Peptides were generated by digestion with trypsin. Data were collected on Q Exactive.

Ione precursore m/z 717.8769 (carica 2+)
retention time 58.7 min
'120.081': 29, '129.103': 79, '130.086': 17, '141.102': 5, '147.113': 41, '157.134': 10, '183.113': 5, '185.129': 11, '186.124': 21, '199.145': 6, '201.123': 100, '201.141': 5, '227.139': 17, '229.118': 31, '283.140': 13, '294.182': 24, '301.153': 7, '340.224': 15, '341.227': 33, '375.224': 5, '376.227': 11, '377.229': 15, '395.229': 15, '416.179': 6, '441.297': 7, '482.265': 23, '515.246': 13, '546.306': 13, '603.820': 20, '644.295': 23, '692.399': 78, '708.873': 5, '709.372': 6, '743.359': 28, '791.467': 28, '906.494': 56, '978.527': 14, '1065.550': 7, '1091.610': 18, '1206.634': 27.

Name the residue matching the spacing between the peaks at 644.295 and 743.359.
The two peaks differ by 99.064; this matches valine (V), residue mass 99.068.

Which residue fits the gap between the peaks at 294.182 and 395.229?
Gap: 101.047 | Match: threonine (T) | Residue mass: 101.048

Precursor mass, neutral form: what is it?
That works out to 1433.739 Da: (m/z − 1.00728) × 2.

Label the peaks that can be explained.
147.113 is y1, 294.182 is y2, 395.229 is y3, 482.265 is y4, 692.399 is y6, 791.467 is y7, 906.494 is y8, 1091.610 is y10, 546.306 is y10++, 1206.634 is y11, 603.820 is y11++, 229.118 is b2, 644.295 is b6, 743.359 is b7, 129.103 is y1-H2O, 130.086 is y1-NH3, 201.123 is a2, 708.873 is p-H2O++, 186.124 is int(GK), 301.153 is int(DGK), 416.179 is int(DGKD), 120.081 is Imm-F, 709.372 is p-H2O++ isotope

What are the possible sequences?
1) DIDGKDVPLSTFK (99%)